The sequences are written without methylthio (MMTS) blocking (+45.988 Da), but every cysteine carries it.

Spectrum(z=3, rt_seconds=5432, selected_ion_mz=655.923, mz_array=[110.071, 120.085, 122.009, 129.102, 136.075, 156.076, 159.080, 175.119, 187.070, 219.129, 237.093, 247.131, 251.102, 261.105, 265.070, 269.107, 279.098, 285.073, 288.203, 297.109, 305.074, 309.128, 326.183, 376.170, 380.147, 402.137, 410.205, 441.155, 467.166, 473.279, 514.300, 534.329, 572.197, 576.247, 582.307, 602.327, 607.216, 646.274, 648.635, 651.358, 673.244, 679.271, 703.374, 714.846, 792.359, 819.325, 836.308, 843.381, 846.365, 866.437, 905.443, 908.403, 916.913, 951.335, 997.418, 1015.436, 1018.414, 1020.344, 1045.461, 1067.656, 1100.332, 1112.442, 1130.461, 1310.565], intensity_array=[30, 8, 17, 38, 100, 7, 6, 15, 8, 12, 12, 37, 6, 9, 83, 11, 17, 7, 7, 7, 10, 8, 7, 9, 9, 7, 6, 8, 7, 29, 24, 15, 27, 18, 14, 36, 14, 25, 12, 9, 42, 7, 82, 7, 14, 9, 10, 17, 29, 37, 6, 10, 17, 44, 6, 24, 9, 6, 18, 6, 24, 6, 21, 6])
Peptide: HMDGMTYDCYTENIAR, 0.99
Modified residues: only the fixed ones
Intensity explained: 50%
Bonds covered: 11 of 15
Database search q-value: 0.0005
Species: Heligmosomoides polygyrus
Observed mass: 1964.747 Da
Stretches of unproven order: H1-M2, D3-G4, N13-A15
Annotation: 110.071 immonium H | 136.075 immonium Y | 175.119 y1 | 251.102 YD-CO internal | 269.107 b2 | 279.098 YD internal | 380.147 TYD internal | 441.155 b4 | 467.166 b8-H2O^2+ | 473.279 y4 | 572.197 b5 | 602.327 y5 | 673.244 b6 | 703.374 y6 | 836.308 b7 | 866.437 y7 | 951.335 b8 | 997.418 y8-H2O | 1015.436 y8 | 1100.332 b9 | 1112.442 y9-H2O | 1130.461 y9

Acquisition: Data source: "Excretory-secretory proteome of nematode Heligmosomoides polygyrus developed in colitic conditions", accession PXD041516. Sampled organism(s): Heligmosomoides polygyrus bakeri. The study compares the excretory-secretory proteins of Heligmosomoides polygyrus bakeri fourth-stage larvae, males and females, that developed in mice with dextran sulphate sodium-induced colitis or in untreated control mice. Larvae were collected six days after infection, cultured by sex, and their secreted proteins identified by LC-MS/MS. Sample conditions: material: excretory-secretory products; time: L4 stage (6 days post infection). Digested with trypsin. Source instrument: LTQ Orbitrap Elite.